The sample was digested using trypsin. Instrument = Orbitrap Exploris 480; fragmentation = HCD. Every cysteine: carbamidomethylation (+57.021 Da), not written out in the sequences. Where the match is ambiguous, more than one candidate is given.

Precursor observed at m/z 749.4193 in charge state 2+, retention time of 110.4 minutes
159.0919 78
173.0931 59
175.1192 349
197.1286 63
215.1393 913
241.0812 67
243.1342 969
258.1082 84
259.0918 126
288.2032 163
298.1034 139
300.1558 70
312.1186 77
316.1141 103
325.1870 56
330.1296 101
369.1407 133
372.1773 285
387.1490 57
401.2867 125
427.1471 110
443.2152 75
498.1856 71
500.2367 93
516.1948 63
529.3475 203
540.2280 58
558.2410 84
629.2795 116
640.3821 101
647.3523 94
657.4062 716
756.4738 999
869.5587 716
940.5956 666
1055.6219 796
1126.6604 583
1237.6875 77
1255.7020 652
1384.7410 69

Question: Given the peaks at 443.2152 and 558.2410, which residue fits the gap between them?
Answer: A residue mass of 115.0269, that of aspartate (D), matches the observed gap of 115.0258.

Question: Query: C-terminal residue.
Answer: Arginine [R].

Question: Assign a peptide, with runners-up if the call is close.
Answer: LEEADALVQQLLR (0.99)

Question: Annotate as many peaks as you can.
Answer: 175.12 [y1]; 215.14 [a2]; 241.08 [int(EE-H2O)]; 243.13 [b2]; 258.11 [int(ADA)]; 259.09 [int(EE)]; 288.20 [y2]; 298.10 [int(EAD-H2O)]; 300.16 [int(DAL)]; 312.12 [int(EEA-H2O)]; 316.11 [int(EAD)]; 330.13 [int(EEA)]; 372.18 [b3]; 387.15 [int(EADA)]; 401.29 [y3]; 443.22 [b4]; 529.35 [y4]; 540.23 [b5-H2O]; 558.24 [b5]; 629.28 [b6]; 640.38 [y5-NH3]; 657.41 [y5]; 756.47 [y6]; 869.56 [y7]; 940.60 [y8]; 1055.62 [y9]; 1126.66 [y10]; 1237.69 [y11-H2O]; 1255.70 [y11]; 1384.74 [y12]

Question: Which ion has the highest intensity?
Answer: The m/z 756.4738 peak is y6, meaning the last 6 residues (VQQLLR), charge 1+.

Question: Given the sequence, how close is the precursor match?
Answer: theoretical_mz=749.4172; error=+2.8 ppm.

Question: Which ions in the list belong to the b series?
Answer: b2, b3, b4, b5 and b6.

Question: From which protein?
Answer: 26S proteasome non-ATPase regulatory subunit 1 (A0A8R2AM35), residues 564 to 576.